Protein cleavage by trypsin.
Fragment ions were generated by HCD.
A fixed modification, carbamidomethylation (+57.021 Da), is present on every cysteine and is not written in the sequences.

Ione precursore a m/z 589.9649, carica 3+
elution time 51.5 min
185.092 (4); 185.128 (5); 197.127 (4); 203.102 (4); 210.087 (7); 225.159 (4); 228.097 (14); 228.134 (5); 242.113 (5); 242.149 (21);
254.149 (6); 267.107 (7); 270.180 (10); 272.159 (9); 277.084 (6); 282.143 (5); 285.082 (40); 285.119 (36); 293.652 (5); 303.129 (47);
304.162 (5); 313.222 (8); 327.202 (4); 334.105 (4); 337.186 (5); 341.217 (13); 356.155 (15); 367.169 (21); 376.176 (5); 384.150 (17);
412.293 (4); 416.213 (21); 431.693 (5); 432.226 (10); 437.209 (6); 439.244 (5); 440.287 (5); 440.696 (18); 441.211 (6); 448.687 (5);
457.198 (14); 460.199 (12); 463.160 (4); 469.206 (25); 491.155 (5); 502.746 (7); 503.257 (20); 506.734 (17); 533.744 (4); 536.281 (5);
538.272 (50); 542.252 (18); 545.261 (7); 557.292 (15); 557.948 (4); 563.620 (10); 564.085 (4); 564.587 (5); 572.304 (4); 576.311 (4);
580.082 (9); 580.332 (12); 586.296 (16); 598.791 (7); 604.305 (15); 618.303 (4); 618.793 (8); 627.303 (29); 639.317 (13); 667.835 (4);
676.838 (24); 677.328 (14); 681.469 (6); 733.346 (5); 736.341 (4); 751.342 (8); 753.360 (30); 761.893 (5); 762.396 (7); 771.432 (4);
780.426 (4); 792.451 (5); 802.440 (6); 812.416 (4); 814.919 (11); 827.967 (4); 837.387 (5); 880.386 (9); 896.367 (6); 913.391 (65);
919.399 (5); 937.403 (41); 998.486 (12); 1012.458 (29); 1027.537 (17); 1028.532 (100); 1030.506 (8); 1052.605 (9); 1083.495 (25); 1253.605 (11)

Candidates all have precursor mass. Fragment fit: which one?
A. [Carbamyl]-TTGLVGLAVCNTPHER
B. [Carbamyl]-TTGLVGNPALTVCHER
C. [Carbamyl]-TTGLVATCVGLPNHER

Answer: A

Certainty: confident, 99%
Fragment annotation: 304.162 y2+ | 538.272 y4+ | 639.317 y5+ | 753.360 y6+ | 913.391 y7+ | 457.198 y7++ | 1012.458 y8+ | 506.734 y8++ | 1083.495 y9+ | 542.252 y9++ | 598.791 y10++ | 1253.605 y11+ | 627.303 y11++ | 676.838 y12++ | 761.893 y14++ | 812.416 y15++ | 303.129 b3+ | 416.213 b4+ | 572.304 b6+ | 736.341 y6-NH3+ | 896.367 y7-NH3+ | 448.687 y7-NH3++ | 533.744 y9-NH3++ | 618.303 y11-H2O++ | 618.793 y11-NH3++ | 667.835 y12-H2O++ | 228.097 b2-H2O+ | 285.119 b3-H2O+ | 242.149 internal GLA | 254.149 internal TGL-H2O | 270.180 internal GLV | 272.159 internal TGL | 327.202 internal GLVG | 341.217 internal VGLA | 762.396 y14++ 13C